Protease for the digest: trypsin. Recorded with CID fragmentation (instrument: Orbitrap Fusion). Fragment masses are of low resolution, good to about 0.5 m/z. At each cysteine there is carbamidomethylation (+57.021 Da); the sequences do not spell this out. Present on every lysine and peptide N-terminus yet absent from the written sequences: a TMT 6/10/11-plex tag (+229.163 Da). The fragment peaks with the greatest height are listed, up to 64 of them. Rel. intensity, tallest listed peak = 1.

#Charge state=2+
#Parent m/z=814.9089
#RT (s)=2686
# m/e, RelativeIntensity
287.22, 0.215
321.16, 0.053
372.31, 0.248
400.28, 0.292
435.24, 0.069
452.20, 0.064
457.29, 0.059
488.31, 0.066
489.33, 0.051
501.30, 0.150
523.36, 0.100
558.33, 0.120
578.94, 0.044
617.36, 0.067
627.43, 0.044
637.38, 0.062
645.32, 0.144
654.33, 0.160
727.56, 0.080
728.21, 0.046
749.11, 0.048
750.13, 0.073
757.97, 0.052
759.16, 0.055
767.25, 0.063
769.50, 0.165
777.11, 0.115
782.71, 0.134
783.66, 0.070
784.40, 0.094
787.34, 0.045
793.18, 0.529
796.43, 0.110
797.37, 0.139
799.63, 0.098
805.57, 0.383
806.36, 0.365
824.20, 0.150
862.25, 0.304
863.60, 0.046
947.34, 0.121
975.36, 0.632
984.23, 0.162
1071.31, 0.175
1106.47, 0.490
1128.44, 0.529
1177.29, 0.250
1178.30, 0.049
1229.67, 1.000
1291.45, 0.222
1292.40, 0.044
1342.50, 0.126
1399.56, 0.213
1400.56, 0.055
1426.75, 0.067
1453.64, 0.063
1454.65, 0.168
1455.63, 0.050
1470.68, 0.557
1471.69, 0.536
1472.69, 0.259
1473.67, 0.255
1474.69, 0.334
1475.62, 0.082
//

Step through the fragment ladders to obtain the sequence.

The neutral mass calculated from the precursor m/z 814.9089 and charge 2+ is 1627.803 Da.

With water plus a proton (19.018) as the starting point, the y ladder from the C-terminus reads:
y(n) 452.20: +433.18 = a stretch that the mass alone does not identify
y(n) 523.36: +71.16 = A
y(n) 654.33: +130.97 = M
y(n) 767.25: +112.92 = L/I
y(n) 824.20: +56.95 = G
y(n) 984.23: +160.03 = C(+57.02)
y(n) 1071.31: +87.08 = S
y(n) 1128.44: +57.13 = G
y(n) 1229.67: +101.23 = T
y(n) 1342.50: +112.83 = L/I
Remainder from the last y ion to MH+: 286.31 = G with the terminal +229.16

With a proton (1.007) as the starting point, the b ladder from the N-terminus reads:
b1 287.22: +286.21 = G with the terminal +229.16
b2 400.28: +113.06 = L/I
b3 501.30: +101.02 = T
b4 558.33: +57.03 = G
b5 645.32: +86.99 = S
b7 862.25: +216.93 = a gap consistent with C(+57.02) + G
b8 975.36: +113.11 = L/I
b9 1106.47: +131.11 = M
b10 1177.29: +70.82 = A
b11 1291.45: +114.16 = N
b12 1454.65: +163.20 = Y
The last b ion falls 156.15 short of MH+ minus water, which corresponds to R

The matched peptide reads GITGSCGLMANYR and has a calculated mass of 1627.801 Da. The ladders do not distinguish L from I.

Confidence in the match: 99%
Peaks accounted for:
287.22 → b1
321.16 → y2-NH3
372.31 → a2
400.28 → b2
435.24 → y3-NH3
452.20 → y3
501.30 → b3
523.36 → y4
558.33 → b4
617.36 → a5
627.43 → b5-H2O
645.32 → b5
654.33 → y5
767.25 → y6
787.34 → b6-H2O
824.20 → y7
862.25 → b7
975.36 → b8
984.23 → y8
1071.31 → y9
1106.47 → b9
1128.44 → y10
1177.29 → b10
1178.30 → b10 13C
1229.67 → y11
1291.45 → b11
1292.40 → b11 13C
1342.50 → y12
1426.75 → a12
1454.65 → b12
1455.63 → b12 13C